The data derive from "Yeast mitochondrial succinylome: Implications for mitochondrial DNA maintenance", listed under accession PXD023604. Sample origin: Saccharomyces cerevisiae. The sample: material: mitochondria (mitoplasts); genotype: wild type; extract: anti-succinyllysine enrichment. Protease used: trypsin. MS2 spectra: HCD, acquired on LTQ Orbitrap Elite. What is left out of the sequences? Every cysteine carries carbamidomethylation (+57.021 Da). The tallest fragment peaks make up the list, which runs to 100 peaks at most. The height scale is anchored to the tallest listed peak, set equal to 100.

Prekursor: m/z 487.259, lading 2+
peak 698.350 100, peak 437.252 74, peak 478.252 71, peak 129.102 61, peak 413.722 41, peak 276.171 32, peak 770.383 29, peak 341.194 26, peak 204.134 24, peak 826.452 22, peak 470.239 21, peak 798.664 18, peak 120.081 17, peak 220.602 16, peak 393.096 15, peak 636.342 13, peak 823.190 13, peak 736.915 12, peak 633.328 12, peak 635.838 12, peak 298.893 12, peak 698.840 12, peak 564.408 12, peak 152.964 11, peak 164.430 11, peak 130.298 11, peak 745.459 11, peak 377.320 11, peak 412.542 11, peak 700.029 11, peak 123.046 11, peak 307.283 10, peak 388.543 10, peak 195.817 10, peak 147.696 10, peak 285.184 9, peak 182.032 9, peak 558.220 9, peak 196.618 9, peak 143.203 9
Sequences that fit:
1. FKK[+100.0160]EHGK (prob. 0.99)
Mods: succinylation on K3; Monoisotopic mass: 972.5029 Da; Matched intensity: 54%; Cleavages seen: 5 of 6; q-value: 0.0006; Protein: Citrate synthase, mitochondrial (CIT1, P00890); Taxon: Saccharomyces cerevisiae
Fragment annotation: 698.350 [y5+]; 478.252 [p-H2O++]; 129.102 [y1-H2O+]; 413.722 [y6++]; 276.171 [b2+]; 770.383 [b5+]; 341.194 [y3+]; 204.134 [y2+]; 826.452 [y6+]; 470.239 [y4+]; 120.081 [imm F]; 633.328 [b4+]